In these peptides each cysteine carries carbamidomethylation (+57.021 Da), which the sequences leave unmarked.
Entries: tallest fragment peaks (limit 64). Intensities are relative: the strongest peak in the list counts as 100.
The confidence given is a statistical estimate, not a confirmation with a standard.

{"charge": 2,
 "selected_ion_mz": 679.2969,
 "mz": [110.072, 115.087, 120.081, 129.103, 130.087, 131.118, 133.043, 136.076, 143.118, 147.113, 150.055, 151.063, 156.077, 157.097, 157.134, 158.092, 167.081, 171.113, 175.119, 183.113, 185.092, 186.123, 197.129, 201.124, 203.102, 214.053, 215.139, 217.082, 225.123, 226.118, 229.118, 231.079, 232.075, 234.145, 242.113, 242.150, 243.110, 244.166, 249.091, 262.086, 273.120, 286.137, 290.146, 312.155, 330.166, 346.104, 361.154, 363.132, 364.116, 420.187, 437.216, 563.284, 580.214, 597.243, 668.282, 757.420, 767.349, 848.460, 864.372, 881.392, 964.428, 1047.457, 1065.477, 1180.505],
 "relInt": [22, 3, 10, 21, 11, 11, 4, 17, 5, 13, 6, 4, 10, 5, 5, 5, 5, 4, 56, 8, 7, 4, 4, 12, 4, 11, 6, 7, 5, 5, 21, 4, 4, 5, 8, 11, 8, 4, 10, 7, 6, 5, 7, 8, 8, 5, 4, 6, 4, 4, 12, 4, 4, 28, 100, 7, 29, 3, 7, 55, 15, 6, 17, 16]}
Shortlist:
#1 IDTM[Oxidation]NVACFDR [near certain, 99%]
Modified residues: oxidation on M4
Elemental formula: C55H88N16O20S2
Precursor error: -0.7 ppm
Intensity explained: 66%
Cleavages seen: 9 of 10
Order taken from the database: I1-D2
Labelled peaks: [(120.081, "F immonium"), (133.043, "C(cam) immonium"), (143.118, "int VA-CO"), (158.092, "y1-NH3+"), (171.113, "int VA"), (175.119, "y1+"), (201.124, "a2+"), (217.082, "int DT"), (229.118, "b2+"), (231.079, "int TM[Oxidation]-H2O"), (232.075, "int AC"), (249.091, "int TM[Oxidation]"), (262.086, "int M[Oxidation]N"), (273.120, "y2-NH3+"), (290.146, "y2+"), (312.155, "b3-H2O+"), (330.166, "b3+"), (346.104, "int DTM[Oxidation]-H2O"), (361.154, "int M[Oxidation]NV"), (363.132, "int TM[Oxidation]N"), (364.116, "int DTM[Oxidation]"), (420.187, "y3-NH3+"), (437.216, "y3+"), (580.214, "y4-NH3+"), (597.243, "y4+"), (668.282, "y5+"), (767.349, "y6+"), (864.372, "y7-NH3+"), (881.392, "y7+"), (964.428, "y8-CH4SO+"), (1065.477, "y9-CH4SO+"), (1180.505, "y10-CH4SO+")]

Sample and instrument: Species listed for the study: Spodoptera frugiperda and Trichoplusia ni. Conditions of this sample: strain: Sf21; material: cells; extract: tryptic peptides, high pH reversed-phase prefractionated; method: MaxQuant Andromeda peak list, HCD FTMS. The proteins underwent trypsin digestion. The software merged each recognised isotope cluster into one peak at charge 1.